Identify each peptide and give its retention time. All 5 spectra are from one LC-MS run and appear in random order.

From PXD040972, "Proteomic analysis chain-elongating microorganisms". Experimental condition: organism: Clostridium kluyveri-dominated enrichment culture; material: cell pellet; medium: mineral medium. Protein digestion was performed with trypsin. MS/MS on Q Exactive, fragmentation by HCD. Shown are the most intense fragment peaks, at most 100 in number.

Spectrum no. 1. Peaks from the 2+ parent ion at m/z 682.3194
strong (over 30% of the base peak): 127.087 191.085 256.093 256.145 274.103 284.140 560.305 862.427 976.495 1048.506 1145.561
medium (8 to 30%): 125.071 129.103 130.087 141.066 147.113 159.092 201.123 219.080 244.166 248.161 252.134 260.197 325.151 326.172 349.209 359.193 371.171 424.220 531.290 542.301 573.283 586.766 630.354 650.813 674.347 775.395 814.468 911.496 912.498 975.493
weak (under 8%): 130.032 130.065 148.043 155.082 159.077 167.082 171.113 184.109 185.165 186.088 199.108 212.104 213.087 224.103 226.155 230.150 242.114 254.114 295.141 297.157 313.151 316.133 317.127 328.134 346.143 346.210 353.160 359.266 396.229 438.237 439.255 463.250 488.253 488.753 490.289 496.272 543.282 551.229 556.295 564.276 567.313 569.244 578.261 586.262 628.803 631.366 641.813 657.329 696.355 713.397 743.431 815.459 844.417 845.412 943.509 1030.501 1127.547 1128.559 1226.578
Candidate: M(+15.99)APWSTNPNTTK
Est. probability: 99%
Annotated peaks:
191.085 → a(2)
862.427 → y(8)
560.305 → y(5)
1145.561 → y(10)
1048.506 → y(9)
129.103 → y(1)-H2O
147.113 → y(1)
219.080 → b(2)
248.161 → y(2)
573.283 → y(10) 2+
775.395 → y(7)
159.092 → W immonium
674.347 → y(6)
371.171 → internal PWS
130.087 → y(1)-NH3
349.209 → y(3)
252.134 → b(3)-CH4SO
313.151 → internal TNP
586.262 → internal PWSTN
155.082 → b(2)-CH4SO
564.276 → y(10)-H2O 2+
543.282 → y(5)-NH3
316.133 → b(3)
463.250 → y(4)
844.417 → y(8)-H2O
1030.501 → y(9)-H2O
353.160 → internal PWS-H2O
295.141 → internal TNP-H2O
230.150 → y(2)-H2O
1127.547 → y(10)-H2O
RT (min): 31.6

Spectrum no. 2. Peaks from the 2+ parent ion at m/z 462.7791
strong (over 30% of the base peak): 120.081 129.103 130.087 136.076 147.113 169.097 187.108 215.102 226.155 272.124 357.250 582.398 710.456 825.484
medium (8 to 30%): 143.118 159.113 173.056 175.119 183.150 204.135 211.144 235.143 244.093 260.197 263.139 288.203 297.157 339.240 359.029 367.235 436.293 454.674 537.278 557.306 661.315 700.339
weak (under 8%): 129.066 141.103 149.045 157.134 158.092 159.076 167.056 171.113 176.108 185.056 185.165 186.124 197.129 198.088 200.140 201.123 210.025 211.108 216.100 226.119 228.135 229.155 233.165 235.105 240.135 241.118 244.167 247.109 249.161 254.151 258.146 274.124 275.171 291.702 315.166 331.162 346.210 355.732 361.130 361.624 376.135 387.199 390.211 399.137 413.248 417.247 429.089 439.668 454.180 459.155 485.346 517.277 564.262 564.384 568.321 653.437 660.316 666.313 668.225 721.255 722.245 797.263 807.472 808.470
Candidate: VDGAPKPLK
Est. probability: 99%
Annotated peaks:
357.250 → y(3)
129.103 → y(1)-H2O
582.398 → y(5)
147.113 → y(1)
272.124 → b(3)
825.484 → y(8)
710.456 → y(7)
130.087 → y(1)-NH3
215.102 → b(2)
187.108 → a(2)
339.240 → y(3)-H2O
436.293 → internal PKPL
260.197 → y(2)
244.093 → internal DGA
291.702 → y(5) 2+
485.346 → y(4)
226.119 → internal GAP
355.732 → y(7) 2+
413.248 → y(8) 2+
653.437 → y(6)
808.470 → y(8)-H2O M+1
807.472 → y(8)-H2O
RT (min): 31.6

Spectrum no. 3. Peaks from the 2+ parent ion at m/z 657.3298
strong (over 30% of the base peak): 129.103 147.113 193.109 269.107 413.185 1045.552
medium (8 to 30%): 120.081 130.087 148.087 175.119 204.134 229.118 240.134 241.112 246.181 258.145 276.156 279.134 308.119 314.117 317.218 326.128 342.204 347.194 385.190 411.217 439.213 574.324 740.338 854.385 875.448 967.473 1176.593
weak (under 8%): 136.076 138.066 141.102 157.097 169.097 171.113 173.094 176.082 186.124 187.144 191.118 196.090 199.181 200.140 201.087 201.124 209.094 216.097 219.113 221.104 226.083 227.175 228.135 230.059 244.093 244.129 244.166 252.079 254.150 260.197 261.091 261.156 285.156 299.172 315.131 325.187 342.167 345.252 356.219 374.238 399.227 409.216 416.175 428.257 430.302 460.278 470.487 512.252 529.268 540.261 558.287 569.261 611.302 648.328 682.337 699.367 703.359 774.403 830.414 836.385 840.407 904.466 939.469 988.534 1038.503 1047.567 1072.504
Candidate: HMGITAENIAEK
Est. probability: 99%
Annotated peaks:
269.107 → b(2)
129.103 → y(1)-H2O
147.113 → y(1)
1045.552 → y(10)
854.385 → b(8)
130.087 → y(1)-NH3
241.112 → a(2)
347.194 → y(3)
258.145 → y(2)-H2O
1176.593 → y(11)
326.128 → b(3)
439.213 → b(4)
740.338 → b(7)
308.119 → b(3)-H2O
574.324 → y(5)
276.156 → y(2)
875.448 → y(8)
411.217 → a(4)
967.473 → b(9)
460.278 → y(4)
774.403 → y(7)
201.087 → internal AE
611.302 → b(6)
1038.503 → b(10)
703.359 → y(6)
228.135 → internal NI
200.140 → internal NI-CO
244.093 → internal EN
540.261 → b(5)
315.131 → internal AEN
939.469 → a(9)
173.094 → internal TA
171.113 → internal GI
226.083 → internal EN-H2O
988.534 → y(9)
648.328 → precursor-H2O 2+
299.172 → internal NIA
216.097 → internal EN-CO
RT (min): 34.4

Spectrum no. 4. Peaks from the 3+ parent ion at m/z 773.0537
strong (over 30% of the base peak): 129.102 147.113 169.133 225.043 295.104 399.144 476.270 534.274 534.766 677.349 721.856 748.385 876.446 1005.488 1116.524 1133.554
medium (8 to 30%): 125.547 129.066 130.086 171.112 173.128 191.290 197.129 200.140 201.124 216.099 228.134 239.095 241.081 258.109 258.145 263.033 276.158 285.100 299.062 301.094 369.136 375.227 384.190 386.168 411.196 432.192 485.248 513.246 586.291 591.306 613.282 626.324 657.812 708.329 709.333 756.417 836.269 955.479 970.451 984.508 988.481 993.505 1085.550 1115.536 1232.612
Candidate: LGNM(+15.99)KPVNNTVQQ(+0.98)QASNTVEK
Est. probability: 95%
Annotated peaks:
1133.554 → y(10)
677.349 → y(6)
1116.524 → y(10)-NH3
129.102 → y(1)-H2O
748.385 → y(7)
147.113 → y(1)
1005.488 → y(9)
476.270 → y(4)
876.446 → y(8)
169.133 → internal PV-CO
534.274 → b(10)-H2O 2+
534.766 → b(10)-NH3 2+
432.192 → b(4)
1115.536 → y(10)-H2O
258.145 → y(2)-H2O
171.112 → b(2)
173.128 → internal TV-CO
228.134 → internal VQ
1232.612 → y(11)
984.508 → b(9)
197.129 → internal PV
216.099 → internal NT
201.124 → internal TV
1085.550 → b(10)
276.158 → y(2)
375.227 → y(3)
756.417 → b(7)
258.109 → internal QQ(+0.98)
386.168 → internal QQ(+0.98)Q
130.086 → y(1)-NH3
200.140 → internal VQ-CO
RT (min): 36.9

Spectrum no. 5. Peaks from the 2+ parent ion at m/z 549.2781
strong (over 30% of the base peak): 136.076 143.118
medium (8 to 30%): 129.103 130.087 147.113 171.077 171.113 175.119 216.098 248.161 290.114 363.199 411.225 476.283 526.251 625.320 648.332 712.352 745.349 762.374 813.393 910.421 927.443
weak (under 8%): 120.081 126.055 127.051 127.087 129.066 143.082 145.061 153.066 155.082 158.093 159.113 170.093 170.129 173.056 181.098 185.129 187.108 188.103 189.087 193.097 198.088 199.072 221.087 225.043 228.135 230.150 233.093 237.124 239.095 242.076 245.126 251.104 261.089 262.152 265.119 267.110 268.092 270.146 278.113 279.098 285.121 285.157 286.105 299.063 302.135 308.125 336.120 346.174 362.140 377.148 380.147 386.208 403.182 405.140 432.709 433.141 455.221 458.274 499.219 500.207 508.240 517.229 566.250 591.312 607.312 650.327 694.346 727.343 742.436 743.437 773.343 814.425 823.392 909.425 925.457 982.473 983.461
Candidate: GLNTSVDYTK
Est. probability: 99%
Annotated peaks:
136.076 → Y immonium
143.118 → a(2)
712.352 → y(6)
411.225 → y(3)
526.251 → y(4)
248.161 → y(2)
171.113 → b(2)
129.103 → y(1)-H2O
147.113 → y(1)
625.320 → y(5)
216.098 → internal NT
927.443 → y(8)
813.393 → y(7)
910.421 → y(8)-NH3
171.077 → internal TS-H2O
130.087 → y(1)-NH3
909.425 → y(8)-H2O
188.103 → internal NT-CO
302.135 → internal SVD
455.221 → b(5)-H2O
403.182 → internal TSVD
230.150 → y(2)-H2O
198.088 → internal NT-H2O
251.104 → internal DY-CO
285.157 → b(3)
694.346 → y(6)-H2O
159.113 → internal SV-CO
279.098 → internal DY
237.124 → internal YT-CO
187.108 → internal SV
189.087 → internal TS
380.147 → internal DYT
228.135 → internal LN
265.119 → internal YT
508.240 → y(4)-H2O
386.208 → b(4)
607.312 → y(5)-H2O
RT (min): 31.4